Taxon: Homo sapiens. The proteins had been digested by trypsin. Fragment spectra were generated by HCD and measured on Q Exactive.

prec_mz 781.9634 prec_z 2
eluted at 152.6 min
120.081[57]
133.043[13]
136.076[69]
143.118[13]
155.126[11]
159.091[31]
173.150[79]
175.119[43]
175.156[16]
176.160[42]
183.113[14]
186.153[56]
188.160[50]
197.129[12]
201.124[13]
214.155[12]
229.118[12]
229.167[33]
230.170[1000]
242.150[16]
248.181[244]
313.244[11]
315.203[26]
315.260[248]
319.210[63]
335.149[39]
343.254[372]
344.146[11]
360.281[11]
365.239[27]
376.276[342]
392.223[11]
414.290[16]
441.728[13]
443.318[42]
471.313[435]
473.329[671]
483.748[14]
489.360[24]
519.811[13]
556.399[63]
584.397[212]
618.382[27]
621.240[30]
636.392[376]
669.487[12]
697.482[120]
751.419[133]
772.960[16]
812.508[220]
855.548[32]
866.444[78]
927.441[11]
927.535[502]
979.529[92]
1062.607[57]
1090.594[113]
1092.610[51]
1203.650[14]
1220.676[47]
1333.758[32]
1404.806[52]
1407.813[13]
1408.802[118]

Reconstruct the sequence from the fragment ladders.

The precursor sits at m/z 781.9634 with charge 2+, so the neutral mass is 1561.912 Da.

The y-ion series, read from the C-terminus, with a start of 19.018 (water plus a proton):
y1 376.276: +357.258 = K(+229.16)
y2 473.329: +97.053 = P
y3 636.392: +163.063 = Y
y4 751.419: +115.027 = D
y5 866.444: +115.025 = D
y6 979.529: +113.085 = L/I
y7 1092.610: +113.081 = L/I
y8 1220.676: +128.066 = Q
Mass difference, last y ion to MH+: 342.24 = L/I with the terminal +229.16

b ions: N-terminus first, starting mass one proton (1.007):
b1 343.254: +342.247 = L/I with the terminal +229.16
b2 471.313: +128.059 = Q
b3 584.397: +113.084 = L/I
b4 697.482: +113.085 = L/I
b5 812.508: +115.026 = D
b6 927.535: +115.027 = D
b7 1090.594: +163.059 = Y
How far from the last b ion to MH+ minus water? 454.31 = tentatively K(+229.16) + P, order unknown

The peptide matched here is (+229.16)-IQLLDDYPK(+229.16); its mass is calculated as 1561.912 Da. Telling L from I takes more than these masses.

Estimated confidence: 99%
Peak identities: {"136.08": "imm(Y)", "201.12": "internal LD-CO", "214.16": "internal QL-CO", "229.12": "internal LD", "230.17": "cleaved tag", "242.15": "internal QL", "315.26": "a1", "343.25": "b1", "344.15": "internal LDD", "376.28": "y1", "443.32": "a2", "471.31": "b2", "473.33": "y2", "556.40": "a3", "584.40": "b3", "618.38": "y3-H2O", "636.39": "y3", "669.49": "a4", "697.48": "b4", "751.42": "y4", "772.96": "prec-H2O++", "812.51": "b5", "866.44": "y5", "927.54": "b6", "979.53": "y6", "1062.61": "a7", "1090.59": "b7", "1092.61": "y7", "1203.65": "y8-NH3", "1220.68": "y8"}